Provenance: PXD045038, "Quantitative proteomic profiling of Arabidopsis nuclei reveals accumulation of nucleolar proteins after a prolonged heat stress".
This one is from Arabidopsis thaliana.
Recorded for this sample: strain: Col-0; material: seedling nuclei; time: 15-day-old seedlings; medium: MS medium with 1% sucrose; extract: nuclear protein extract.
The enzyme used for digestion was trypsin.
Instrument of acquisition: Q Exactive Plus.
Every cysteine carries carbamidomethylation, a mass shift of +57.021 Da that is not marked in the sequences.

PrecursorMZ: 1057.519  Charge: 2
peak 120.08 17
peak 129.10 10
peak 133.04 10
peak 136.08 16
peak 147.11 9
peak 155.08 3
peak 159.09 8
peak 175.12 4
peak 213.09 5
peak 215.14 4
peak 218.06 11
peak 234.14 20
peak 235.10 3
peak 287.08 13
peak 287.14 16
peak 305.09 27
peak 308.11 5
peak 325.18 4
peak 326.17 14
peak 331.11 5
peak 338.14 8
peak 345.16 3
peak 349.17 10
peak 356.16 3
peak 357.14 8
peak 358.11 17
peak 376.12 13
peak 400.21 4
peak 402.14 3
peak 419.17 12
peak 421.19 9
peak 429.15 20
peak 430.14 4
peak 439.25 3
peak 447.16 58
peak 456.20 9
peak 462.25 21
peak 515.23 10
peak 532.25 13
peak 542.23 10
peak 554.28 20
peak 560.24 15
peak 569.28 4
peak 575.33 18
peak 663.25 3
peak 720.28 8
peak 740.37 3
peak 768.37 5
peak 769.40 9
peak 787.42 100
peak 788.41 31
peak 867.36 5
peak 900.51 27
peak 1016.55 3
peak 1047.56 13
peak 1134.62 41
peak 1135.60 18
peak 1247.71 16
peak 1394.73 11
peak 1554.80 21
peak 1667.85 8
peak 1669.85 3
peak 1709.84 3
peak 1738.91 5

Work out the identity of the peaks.
147.11: y1 +K
234.14: y2 +S
349.17: y3 +D
462.25: y4 +L
575.33: y5 +I
787.42: y7 +PD
900.51: y8 +L
1047.56: y9 +F
1134.62: y10 +S
1247.71: y11 +I
1394.73: y12 +F
1554.80: y13 +C
1667.85: y14 +I
1738.91: y15 +A
218.06: b2 +CG
305.09: b3 +S
376.12: b4 +A
447.16: b5 +A
560.24: b6 +I
720.28: b7 +C
867.36: b8 +F
129.10: y1-H2O
769.40: y7-H2O
287.08: b3-H2O
358.11: b4-H2O
429.15: b5-H2O
542.23: b6-H2O
133.04: a1
532.25: a6
213.09: PD internal
235.10: SF internal
287.14: GSAA internal
308.11: CF internal
345.16: AIC internal
421.19: ICF internal
439.25: LPDI internal
554.28: PDILD internal
120.08: immonium F

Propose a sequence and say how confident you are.
* CGSAAICFISFLPDILDSK - 99%

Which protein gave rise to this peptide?
Protein disulfide-isomerase 2-3 (PDIL2-3, O48773), residues 290 to 308.

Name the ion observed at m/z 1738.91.
The ion observed at m/z 1738.91 is y15. It represents the last 15 residues (AICFISFLPDILDSK), charge 1+.

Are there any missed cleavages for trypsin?
No, none.